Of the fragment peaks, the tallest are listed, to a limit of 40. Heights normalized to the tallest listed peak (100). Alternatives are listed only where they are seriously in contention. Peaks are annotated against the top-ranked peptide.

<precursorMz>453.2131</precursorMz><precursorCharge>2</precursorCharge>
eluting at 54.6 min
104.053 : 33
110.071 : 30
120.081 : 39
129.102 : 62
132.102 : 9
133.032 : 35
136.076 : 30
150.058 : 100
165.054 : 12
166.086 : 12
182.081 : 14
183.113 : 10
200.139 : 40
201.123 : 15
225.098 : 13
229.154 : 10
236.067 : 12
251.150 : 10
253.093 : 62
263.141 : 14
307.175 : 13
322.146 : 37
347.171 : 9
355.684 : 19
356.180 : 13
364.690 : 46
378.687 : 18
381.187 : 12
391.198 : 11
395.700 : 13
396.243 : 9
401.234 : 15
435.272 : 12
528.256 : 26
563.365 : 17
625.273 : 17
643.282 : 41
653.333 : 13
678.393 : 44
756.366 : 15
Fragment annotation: 150.058 is y1 | 263.141 is y2 | 653.333 is y5 | 395.700 is y6 2+ | 253.093 is b2 | 381.187 is b3 | 528.256 is b4 | 643.282 is b5 | 322.146 is b5 2+ | 756.366 is b6 | 378.687 is b6 2+ | 625.273 is b5-H2O | 225.098 is a2 | 391.198 is int(KFD) | 104.053 is M immonium | 110.071 is H immonium | 120.081 is F immonium
Sequence: DHKFDLM 99%
Mods: none
Molecular formula: C40H60N10O12S
Precursor error: +0.4 ppm
Matched intensity: 51%
Backbone bonds with an ion: 6 of 6
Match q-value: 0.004
Precursor neutral mass: 904.412 Da
Cleavage: one end was not made by the enzyme
Order not shown by the fragments: none

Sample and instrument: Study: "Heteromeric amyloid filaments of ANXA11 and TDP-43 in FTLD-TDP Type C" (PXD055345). Organism of origin: Homo sapiens. Recorded for this sample: material: prefrontal cortex, sarkosyl-insoluble filament extract; clinical group: FTLD-TDP type C; extract: sarkosyl-insoluble, chymotrypsin digest; fraction: 3. The proteins had been digested by chymotrypsin. These are HCD spectra acquired on Q Exactive Plus.